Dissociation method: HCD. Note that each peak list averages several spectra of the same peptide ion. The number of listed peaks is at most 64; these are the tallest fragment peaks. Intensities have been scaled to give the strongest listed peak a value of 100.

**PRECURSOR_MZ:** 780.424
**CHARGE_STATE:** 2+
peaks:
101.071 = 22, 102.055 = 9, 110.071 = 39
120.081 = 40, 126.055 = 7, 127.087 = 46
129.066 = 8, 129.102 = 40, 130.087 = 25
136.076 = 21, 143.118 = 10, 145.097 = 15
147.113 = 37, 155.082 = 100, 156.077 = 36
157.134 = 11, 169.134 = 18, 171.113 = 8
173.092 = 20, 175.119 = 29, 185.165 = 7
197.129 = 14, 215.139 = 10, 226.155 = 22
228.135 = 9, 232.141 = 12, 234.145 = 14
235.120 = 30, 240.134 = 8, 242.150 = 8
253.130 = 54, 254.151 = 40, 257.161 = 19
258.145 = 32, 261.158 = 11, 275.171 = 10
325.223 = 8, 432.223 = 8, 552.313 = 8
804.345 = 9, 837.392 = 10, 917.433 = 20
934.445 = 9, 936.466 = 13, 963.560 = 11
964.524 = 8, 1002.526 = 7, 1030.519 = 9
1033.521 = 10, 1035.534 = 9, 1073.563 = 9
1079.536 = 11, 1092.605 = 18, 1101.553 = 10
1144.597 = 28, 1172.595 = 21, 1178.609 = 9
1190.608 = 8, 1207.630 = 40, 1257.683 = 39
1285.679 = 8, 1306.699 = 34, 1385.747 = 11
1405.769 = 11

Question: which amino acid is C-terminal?
The residue is lysine (K).

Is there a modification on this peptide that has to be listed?
Yes, modified as follows: a sodium ion in place of a proton on E6.

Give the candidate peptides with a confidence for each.
GPVVDENALIAALQK and a sodium ion in place of a proton (+21.982 Da), position not fixed by the fragments - firm, 99%

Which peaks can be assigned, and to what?
101.071 -> Imm-Q | 127.087 -> a2 | 129.102 -> y1-H2O | 130.087 -> y1-NH3 | 147.113 -> y1 | 155.082 -> b2 | 169.134 -> int. PV-CO | 197.129 -> int. PV | 226.155 -> a3 | 242.150 -> int. LQ | 254.151 -> b3 | 257.161 -> y2-H2O | 258.145 -> y2-NH3 | 275.171 -> y2 | 804.345 -> b8 | 917.433 -> b9 | 1002.526 -> a10 | 1030.519 -> b10 | 1073.563 -> a11 | 1092.605 -> y10 | 1101.553 -> b11 | 1144.597 -> a12 | 1172.595 -> b12 | 1190.608 -> y11-NH3 | 1207.630 -> y11 | 1257.683 -> a13 | 1285.679 -> b13 | 1306.699 -> y12 | 1405.769 -> y13

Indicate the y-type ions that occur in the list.
y1, y2, y10, y11, y12 and y13.

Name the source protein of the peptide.
Glyoxylate/hydroxypyruvate reductase B (ghrB, P37666), residues 238 to 252.

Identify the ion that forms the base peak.
The ion at m/z 155.082 is b2, corresponding to the first 2 residues (GP), charge 1+.

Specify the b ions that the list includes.
b2, b3, b8, b9, b10, b11, b12 and b13.